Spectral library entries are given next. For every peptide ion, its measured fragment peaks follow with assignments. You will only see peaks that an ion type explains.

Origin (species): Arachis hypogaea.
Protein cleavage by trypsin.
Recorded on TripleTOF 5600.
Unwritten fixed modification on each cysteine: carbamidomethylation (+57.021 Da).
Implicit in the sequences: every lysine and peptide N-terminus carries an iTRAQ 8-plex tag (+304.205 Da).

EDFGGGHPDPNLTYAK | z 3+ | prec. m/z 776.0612
pic 110.072 / 784 immonium H
pic 305.210 / 139 whole tag
pic 424.180 / 113 internal-PDPN
pic 434.247 / 324 b1+
pic 451.316 / 304 y1+
pic 531.269 / 134 b2-H2O+
pic 549.276 / 1000 b2+
pic 685.430 / 229 y3+
pic 696.349 / 107 b3+
pic 753.379 / 143 b4+
pic 786.459 / 423 y4+
pic 810.386 / 210 b5+
pic 839.414 / 90 a6+
pic 867.423 / 514 b6+
pic 899.545 / 85 y5+
pic 976.474 / 349 a7+
pic 1004.479 / 354 b7+
pic 1110.646 / 229 y7+
pic 1216.548 / 143 b9+
pic 1427.665 / 116 b11+
pic 1623.749 / 165 b13-H2O+
Est. probability: 99%

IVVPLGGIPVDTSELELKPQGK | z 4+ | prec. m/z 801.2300
pic 197.129 / 172 internal-VP
pic 325.187 / 172 internal-PLGG
pic 367.228 / 125 y4++
pic 390.301 / 145 a1+
pic 418.300 / 634 b1+
pic 451.327 / 169 y1+
pic 508.336 / 323 y2+
pic 517.356 / 599 b2+
pic 583.375 / 187 y5++
pic 616.443 / 989 b3+
pic 717.081 / 141 y14+++
pic 733.445 / 1000 y4+
pic 826.561 / 125 b5+
pic 940.623 / 564 b7+
pic 977.061 / 239 y12++
pic 1053.690 / 535 b8+
pic 1066.624 / 125 y14-NH3++
pic 1075.122 / 495 y14++
pic 1165.773 / 140 y5+
pic 1278.827 / 160 y6+
pic 1520.944 / 263 y8+
Est. probability: 99%